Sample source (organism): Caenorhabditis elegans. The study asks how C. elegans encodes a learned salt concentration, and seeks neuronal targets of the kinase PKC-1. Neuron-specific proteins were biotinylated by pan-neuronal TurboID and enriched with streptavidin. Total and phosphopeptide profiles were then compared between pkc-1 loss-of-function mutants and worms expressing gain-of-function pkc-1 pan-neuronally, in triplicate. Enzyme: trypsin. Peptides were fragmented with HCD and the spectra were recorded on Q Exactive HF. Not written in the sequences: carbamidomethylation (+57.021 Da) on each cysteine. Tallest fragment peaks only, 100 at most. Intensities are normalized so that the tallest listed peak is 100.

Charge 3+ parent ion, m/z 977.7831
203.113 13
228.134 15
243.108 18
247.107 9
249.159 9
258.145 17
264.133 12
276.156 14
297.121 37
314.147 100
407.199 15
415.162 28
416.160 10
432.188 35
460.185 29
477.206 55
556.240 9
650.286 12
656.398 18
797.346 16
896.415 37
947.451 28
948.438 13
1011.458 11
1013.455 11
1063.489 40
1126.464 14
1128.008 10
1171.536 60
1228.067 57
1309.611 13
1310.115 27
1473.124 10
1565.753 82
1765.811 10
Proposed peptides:
1. ANQYLSETMGAAEPTKLDDVFNEMEK, probability 99%
Modified residues: none
Calculated mass: 2930.3314 Da
Precursor error: -1.3 ppm
Matched intensity: 79%
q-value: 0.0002
From protein: Endophilin-A homolog (unc-57, B1V8A0)
Residues: 13-38
Species: Caenorhabditis elegans
Assigned peaks: 243.108 is internal NQ | 258.145 is y2-H2O | 276.156 is y2 | 297.121 is b3-NH3 | 314.147 is b3 | 407.199 is y3 | 460.185 is b4-NH3 | 477.206 is b4 | 650.286 is y5 | 797.346 is y6 | 896.415 is y7 | 947.451 is y17++ | 1011.458 is y8 | 1063.489 is y19++ | 1126.464 is y9 | 1128.008 is y20++ | 1171.536 is y21++ | 1228.067 is y22++ | 1309.611 is y23++ | 1310.115 is y23++ isotope | 1565.753 is y13 | 1765.811 is y15